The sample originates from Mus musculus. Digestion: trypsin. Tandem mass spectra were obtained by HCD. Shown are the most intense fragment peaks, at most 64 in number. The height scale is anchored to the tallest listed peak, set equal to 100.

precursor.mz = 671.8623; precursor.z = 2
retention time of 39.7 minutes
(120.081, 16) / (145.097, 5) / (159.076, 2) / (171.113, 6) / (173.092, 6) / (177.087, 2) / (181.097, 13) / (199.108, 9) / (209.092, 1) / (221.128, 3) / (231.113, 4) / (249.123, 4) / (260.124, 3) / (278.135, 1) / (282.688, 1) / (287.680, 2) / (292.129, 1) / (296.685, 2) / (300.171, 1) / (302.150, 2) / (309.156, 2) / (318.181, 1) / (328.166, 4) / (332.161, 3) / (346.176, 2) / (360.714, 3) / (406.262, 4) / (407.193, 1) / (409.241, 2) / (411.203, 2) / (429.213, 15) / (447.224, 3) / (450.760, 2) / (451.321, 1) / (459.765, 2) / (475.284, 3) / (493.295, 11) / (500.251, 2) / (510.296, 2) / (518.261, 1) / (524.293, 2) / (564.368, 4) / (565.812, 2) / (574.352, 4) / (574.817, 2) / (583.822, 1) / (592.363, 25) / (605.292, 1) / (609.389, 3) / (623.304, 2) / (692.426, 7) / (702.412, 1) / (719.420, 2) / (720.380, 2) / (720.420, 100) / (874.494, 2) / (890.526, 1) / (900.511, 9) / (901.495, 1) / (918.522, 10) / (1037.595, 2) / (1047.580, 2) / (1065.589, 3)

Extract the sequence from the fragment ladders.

Converting the precursor at m/z 671.8623 (2+) to neutral mass gives 1341.710 Da.

The y series is read from the C-terminus and starts from water plus a proton (19.018):
y2 177.087: +158.069 = tentatively A + S, or G + T, order unknown
y3 278.135: +101.048 = T
y ion 623.304: +345.169 = residues left unassigned
From the final y ion to the full peptide (MH+): 719.41 = residues left unassigned

Starting from a proton (1.007), the b series reads from the N-terminus:
b1 406.262: +405.255 = T with the terminal +304.21
b2 493.295: +87.033 = S
b3 592.363: +99.068 = V
b4 720.420: +128.057 = Q
b6 918.522: +198.102 = tentatively P + T, order unknown
b7 1065.589: +147.067 = F
Delta (MH+ - H2O - last b): 259.12 = tentatively C(+57.02) + V, or M + Q, order unknown

Putting the steps together: [TMTpro]-TSVQ{198.102}FT{158.069}. This is not a full sequence.

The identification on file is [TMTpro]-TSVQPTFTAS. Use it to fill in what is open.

PT accounts for the 198.102 gap (calc. 198.100).
AS accounts for the 158.069 gap (calc. 158.069).
The peptide's calculated mass is 1341.710 Da.

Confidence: confident
Peak labels: [(120.081, "imm. F"), (145.097, "int(TA-CO)"), (159.076, "y2-H2O"), (171.113, "int(PT-CO)"), (173.092, "int(TA)"), (177.087, "y2"), (181.097, "int(PT-H2O)"), (199.108, "int(PT)"), (221.128, "int(TF-CO)"), (231.113, "int(TF-H2O)"), (249.123, "int(TF)"), (260.124, "y3-H2O"), (278.135, "y3"), (328.166, "int(PTF-H2O)"), (346.176, "int(PTF)"), (406.262, "b1"), (407.193, "y4-H2O"), (447.224, "int(PTFT)"), (475.284, "b2-H2O"), (493.295, "b2"), (518.261, "int(PTFTA)"), (564.368, "a3"), (574.352, "b3-H2O"), (592.363, "b3"), (605.292, "y6-H2O"), (623.304, "y6"), (692.426, "a4"), (702.412, "b4-H2O"), (720.420, "b4"), (890.526, "a6"), (900.511, "b6-H2O"), (901.495, "b6-NH3"), (918.522, "b6"), (1037.595, "a7"), (1047.580, "b7-H2O"), (1065.589, "b7")]